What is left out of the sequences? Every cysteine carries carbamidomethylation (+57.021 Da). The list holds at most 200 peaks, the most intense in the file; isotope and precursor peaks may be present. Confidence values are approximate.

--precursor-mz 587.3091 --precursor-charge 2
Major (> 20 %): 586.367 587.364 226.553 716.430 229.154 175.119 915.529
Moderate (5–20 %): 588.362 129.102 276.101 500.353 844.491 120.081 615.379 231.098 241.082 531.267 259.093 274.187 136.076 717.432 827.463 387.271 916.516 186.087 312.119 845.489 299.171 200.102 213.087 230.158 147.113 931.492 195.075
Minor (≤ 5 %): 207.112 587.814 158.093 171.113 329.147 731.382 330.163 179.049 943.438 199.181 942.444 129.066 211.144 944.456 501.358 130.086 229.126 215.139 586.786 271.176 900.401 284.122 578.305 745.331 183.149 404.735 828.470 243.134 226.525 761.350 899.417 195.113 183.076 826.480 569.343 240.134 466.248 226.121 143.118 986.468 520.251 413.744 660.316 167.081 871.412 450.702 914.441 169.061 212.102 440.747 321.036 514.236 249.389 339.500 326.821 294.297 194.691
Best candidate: EEAQTDLIVR
Estimated probability: 99%
Calculated monoisotopic mass: 1172.6037 Da; From protein: Ferritin (Ferpe_0764, H9UBI8); Residues: 129-138; Species: Fervidobacterium pennivorans; Specificity: one end was not made by the enzyme
Explained peaks:
  716.430 y6
  175.119 y1
  915.529 y8
  500.353 y4
  844.491 y7
  615.379 y5
  231.098 a2
  241.082 b2-H2O
  259.093 b2
  274.187 y2
  717.432 y6 13C
  827.463 y7-NH3
  387.271 y3
  312.119 b3-H2O
  845.489 y7 13C
  158.093 y1-NH3
  329.147 int(EAQ)
  330.163 int(TDL)
  501.358 y4 13C
  578.305 precursor-H2O++
  828.470 y7-NH3 13C
  826.480 y7-H2O
  413.744 y7-H2O++

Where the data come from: Sample organism: Fervidobacterium pennivorans DSM 9078. The sample: strain: DSM 9078; genome: CP003260. Proteolysis: trypsin. The data come from Orbitrap Exploris 480.